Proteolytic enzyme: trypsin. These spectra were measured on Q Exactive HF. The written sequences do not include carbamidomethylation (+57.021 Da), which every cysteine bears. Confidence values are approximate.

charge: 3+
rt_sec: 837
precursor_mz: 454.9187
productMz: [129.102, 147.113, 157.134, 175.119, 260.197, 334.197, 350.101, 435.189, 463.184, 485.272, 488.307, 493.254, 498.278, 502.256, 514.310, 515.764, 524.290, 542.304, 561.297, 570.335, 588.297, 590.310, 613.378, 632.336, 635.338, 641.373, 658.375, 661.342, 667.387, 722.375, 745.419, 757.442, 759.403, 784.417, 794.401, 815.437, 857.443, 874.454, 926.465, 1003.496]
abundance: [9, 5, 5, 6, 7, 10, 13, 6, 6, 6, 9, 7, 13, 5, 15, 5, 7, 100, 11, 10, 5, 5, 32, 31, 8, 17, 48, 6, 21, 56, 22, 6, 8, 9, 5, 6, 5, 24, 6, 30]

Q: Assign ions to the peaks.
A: {"129.10": "y1-H2O", "147.11": "y1", "260.20": "y2", "350.10": "int. SM(ox)D", "463.18": "int. SM(ox)DI", "488.31": "y4", "514.31": "a5", "524.29": "b5-H2O", "542.30": "b5", "613.38": "a6", "635.34": "y5", "641.37": "b6", "658.38": "y6-CH4SO", "722.38": "y6", "757.44": "y7-CH4SO", "926.47": "b9-CH4SO"}

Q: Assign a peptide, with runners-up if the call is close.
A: IRNTGVSM(ox)DILK
Probability: 0.99
Runners-up: none close